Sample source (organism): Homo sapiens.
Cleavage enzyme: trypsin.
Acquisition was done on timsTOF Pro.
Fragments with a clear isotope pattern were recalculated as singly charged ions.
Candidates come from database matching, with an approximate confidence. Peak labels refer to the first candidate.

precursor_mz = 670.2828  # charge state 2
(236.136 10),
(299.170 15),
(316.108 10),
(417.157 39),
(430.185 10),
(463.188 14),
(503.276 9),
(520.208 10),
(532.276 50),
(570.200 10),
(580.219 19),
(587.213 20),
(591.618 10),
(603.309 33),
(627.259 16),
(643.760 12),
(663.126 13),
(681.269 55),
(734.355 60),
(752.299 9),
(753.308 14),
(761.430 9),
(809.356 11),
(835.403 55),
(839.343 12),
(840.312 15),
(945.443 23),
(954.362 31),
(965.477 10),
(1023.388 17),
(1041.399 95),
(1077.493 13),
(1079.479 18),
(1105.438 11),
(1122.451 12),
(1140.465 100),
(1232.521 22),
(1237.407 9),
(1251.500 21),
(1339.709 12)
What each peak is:
* 316.108 = y2
* 417.157 = y3
* 580.219 = y4
* 681.269 = y5
* 752.299 = y6
* 839.343 = y7
* 954.362 = y8
* 1041.399 = y9
* 1140.465 = y10
* 299.170 = b3
* 1023.388 = y9-H2O
* 1122.451 = y10-H2O
* 1251.500 = y11-NH3
Sequence: AQVSDSATYTC[Carbamidomethyl]H (confident)
PTMs: carbamidomethylation on C11
Formula: C54H82N16O22S
Theoretical neutral mass: 1338.5510 Da
Intensity explained: 47%
Backbone bonds with an ion: 9 of 11
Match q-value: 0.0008
Protein: Hemicentin-1 (HMCN1, Q96RW7)
Species: Homo sapiens
Precursor neutral mass: 1338.551 Da
Order not shown by the fragments: A1-Q2, C11-H12